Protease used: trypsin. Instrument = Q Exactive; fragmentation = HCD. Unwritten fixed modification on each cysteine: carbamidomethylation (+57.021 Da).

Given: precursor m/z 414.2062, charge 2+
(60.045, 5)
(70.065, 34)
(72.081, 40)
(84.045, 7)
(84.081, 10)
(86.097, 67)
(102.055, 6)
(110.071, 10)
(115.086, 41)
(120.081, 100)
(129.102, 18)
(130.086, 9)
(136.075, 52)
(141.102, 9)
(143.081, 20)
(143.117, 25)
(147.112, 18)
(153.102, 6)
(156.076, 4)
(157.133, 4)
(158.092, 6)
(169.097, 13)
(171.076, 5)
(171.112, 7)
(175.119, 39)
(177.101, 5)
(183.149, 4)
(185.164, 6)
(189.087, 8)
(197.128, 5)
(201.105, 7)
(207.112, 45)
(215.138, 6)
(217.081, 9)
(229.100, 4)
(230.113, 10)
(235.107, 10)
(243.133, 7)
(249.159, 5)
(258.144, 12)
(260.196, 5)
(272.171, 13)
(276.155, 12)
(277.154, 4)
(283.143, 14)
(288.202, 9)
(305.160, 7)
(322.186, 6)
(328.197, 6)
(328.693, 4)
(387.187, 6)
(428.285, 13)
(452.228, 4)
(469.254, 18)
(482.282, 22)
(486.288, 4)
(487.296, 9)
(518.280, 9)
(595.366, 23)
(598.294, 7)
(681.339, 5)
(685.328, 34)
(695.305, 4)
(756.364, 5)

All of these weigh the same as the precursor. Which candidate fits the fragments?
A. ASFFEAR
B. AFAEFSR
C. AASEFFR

AASEFFR, option C. Matching b and y ions: 2 for A, 2 for B and 8 for C.

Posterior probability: 99%
What each peak is: 175.119 is y1, 322.186 is y2, 469.254 is y3, 598.294 is y4, 685.328 is y5, 756.364 is y6, 143.081 is b2, 230.113 is b3, 158.092 is y1-NH3, 305.160 is y2-NH3, 452.228 is y3-NH3, 115.086 is a2, 60.045 is Imm-S, 84.045 is Imm-E-H2O, 102.055 is Imm-E, 120.081 is Imm-F